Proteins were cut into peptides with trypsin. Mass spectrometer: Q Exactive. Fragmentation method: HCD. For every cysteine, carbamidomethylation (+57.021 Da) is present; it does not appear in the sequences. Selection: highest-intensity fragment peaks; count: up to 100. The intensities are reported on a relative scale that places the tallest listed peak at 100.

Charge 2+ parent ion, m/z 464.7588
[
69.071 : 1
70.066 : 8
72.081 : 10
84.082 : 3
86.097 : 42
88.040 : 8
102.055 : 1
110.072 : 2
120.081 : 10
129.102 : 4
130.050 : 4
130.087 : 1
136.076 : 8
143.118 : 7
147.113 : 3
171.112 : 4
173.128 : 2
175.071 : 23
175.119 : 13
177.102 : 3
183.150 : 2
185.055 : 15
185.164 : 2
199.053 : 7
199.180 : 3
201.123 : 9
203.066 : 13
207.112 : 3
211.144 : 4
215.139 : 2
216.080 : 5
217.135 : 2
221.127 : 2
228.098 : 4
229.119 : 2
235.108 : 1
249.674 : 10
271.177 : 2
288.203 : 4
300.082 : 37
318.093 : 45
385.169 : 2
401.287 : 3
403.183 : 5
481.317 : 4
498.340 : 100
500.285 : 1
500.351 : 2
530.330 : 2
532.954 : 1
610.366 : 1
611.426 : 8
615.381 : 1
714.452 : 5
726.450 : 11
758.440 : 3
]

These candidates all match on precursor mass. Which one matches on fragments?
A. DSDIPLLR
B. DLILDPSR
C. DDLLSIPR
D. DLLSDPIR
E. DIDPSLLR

Option A.

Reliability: high, 99%
Peak identities: {"498.34": "y4", "318.09": "b3", "86.10": "imm(L/I)", "300.08": "b3-H2O", "175.07": "a2", "185.06": "b2-H2O", "203.07": "b2", "175.12": "y1", "726.45": "y6", "249.67": "y4(2+)", "201.12": "int DI-CO", "70.07": "imm(P)", "611.43": "y5", "88.04": "a1", "481.32": "y4-NH3", "288.20": "y2", "211.14": "int IP", "401.29": "y3", "183.15": "int IP-CO", "271.18": "y2-NH3", "229.12": "int DI"}